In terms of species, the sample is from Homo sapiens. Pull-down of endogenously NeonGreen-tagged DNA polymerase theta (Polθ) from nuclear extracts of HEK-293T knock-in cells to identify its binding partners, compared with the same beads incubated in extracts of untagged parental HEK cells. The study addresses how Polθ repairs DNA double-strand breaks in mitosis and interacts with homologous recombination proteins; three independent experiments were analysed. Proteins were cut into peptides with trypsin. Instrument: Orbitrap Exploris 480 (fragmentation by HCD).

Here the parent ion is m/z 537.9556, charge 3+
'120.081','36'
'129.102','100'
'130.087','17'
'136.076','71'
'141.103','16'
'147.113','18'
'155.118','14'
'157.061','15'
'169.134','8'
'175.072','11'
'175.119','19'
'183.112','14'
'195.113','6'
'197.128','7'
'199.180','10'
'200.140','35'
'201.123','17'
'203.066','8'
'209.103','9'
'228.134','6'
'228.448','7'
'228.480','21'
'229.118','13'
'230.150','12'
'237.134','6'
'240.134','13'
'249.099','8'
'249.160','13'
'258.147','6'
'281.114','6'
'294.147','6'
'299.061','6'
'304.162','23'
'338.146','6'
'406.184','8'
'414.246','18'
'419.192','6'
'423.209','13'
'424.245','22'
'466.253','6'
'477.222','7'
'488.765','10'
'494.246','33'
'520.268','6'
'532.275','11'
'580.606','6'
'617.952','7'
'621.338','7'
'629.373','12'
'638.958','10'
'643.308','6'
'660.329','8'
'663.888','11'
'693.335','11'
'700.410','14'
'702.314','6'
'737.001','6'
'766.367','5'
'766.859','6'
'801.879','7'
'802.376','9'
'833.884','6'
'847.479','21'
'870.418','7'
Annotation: 175.119 [y1] | 304.162 [y2] | 419.192 [y3] | 532.275 [y4] | 660.329 [y5] | 693.335 [y11^2] | 643.308 [y5-NH3] | 199.180 [a2]
Match: LLHVKETMQIDER (90%)
Modifications: none
Chemical formula: C69H118N20O22S
Cleavages seen: 6 of 12
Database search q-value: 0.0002
From protein: Pre-mRNA-splicing factor SLU7 (SLU7, O95391)
Organism: Homo sapiens
Order taken from the database: H3-M8